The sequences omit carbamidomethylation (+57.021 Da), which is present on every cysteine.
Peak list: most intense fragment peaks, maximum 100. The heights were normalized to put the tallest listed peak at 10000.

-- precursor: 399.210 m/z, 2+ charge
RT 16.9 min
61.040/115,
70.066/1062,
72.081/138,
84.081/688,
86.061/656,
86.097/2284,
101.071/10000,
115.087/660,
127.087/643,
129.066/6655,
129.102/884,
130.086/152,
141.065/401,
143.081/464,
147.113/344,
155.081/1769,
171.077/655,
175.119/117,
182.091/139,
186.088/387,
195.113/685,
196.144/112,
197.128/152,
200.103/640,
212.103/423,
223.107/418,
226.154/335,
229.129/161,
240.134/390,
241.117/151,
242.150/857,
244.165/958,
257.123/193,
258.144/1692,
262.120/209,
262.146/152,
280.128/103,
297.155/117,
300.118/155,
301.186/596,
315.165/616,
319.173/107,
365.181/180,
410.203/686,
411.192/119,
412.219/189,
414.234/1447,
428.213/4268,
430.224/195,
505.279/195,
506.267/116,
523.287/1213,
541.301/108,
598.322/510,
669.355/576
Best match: GAPAAEPGK, 85%; GAPAAEGPK, 10%
The order of two neighbouring residues is in doubt.
Mods: none
Elemental formula: C34H56N10O12
From protein: Inhibitor of nuclear factor kappa-B kinase-interacting protein (IKBIP, Q70UQ0)
Species: Homo sapiens
Order not shown by the fragments: G1-A2, P3-A4, A5-E6, P7-G8
Peak assignments, assuming the first:
a2 101.071
b2 129.066
internal-PG 155.081
imm(P) 70.066
y1-H2O 129.102
imm(K-NH3) 84.081
internal-AA-CO 115.087
internal-PG-CO 127.087
y3 301.186
y7 669.355
internal-AA 143.081
internal-APA 240.134
y1 147.113
y4-H2O 412.219
y1-NH3 130.086
b4 297.155

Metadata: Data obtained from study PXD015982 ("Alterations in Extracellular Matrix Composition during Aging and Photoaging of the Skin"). Organism(s): Homo sapiens. Sample conditions: material: skin, inner arm (sun-protected). Cleaved with trypsin. The peptides were measured on LTQ Orbitrap Velos.